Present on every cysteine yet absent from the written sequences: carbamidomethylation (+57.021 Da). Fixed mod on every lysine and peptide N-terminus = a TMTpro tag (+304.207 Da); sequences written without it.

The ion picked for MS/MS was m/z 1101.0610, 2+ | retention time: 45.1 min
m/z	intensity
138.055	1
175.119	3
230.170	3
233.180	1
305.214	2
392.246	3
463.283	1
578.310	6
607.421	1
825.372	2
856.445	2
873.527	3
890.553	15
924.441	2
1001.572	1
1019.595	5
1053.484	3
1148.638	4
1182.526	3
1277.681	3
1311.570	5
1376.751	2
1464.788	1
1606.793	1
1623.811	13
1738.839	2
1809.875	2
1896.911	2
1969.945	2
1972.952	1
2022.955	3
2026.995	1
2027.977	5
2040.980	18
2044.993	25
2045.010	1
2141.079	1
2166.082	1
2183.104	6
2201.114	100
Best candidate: SADCSVEEEPWKR
Confidence in the match: 0.99
Next best: none
Modifications: only the fixed ones
Calculated mass: 2200.1080 Da
Error: -0.2 ppm
Bonds covered: 10 of 12
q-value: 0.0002
Measured neutral mass: 2200.107 Da
Order not shown by the fragments: C4-S5, P10-W11
Fragment matches: 175.119 -> y1, 305.214 -> whole tag, 392.246 -> b1, 463.283 -> b2, 578.310 -> b3, 607.421 -> y2, 825.372 -> b5, 873.527 -> y4-NH3, 890.553 -> y4, 924.441 -> b6, 1019.595 -> y5, 1053.484 -> b7, 1148.638 -> y6, 1182.526 -> b8, 1277.681 -> y7, 1311.570 -> b9, 1376.751 -> y8, 1606.793 -> y10-NH3, 1623.811 -> y10, 1738.839 -> y11, 1809.875 -> y12, 2026.995 -> b12, 2201.114 -> precursor

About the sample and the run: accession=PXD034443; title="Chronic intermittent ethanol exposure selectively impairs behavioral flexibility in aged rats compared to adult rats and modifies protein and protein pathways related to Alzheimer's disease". The origin of the sample is Rattus norvegicus. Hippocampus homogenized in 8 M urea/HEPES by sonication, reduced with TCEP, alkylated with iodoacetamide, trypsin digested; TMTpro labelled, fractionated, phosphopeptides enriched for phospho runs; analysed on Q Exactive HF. Recorded for this sample: material: hippocampus; time: young adult (8 weeks old at start); tmt mix: ethanol gavage and water gavage rats; fraction: 16. Protein digestion was performed with trypsin. Tandem mass spectra were obtained on Q Exactive HF.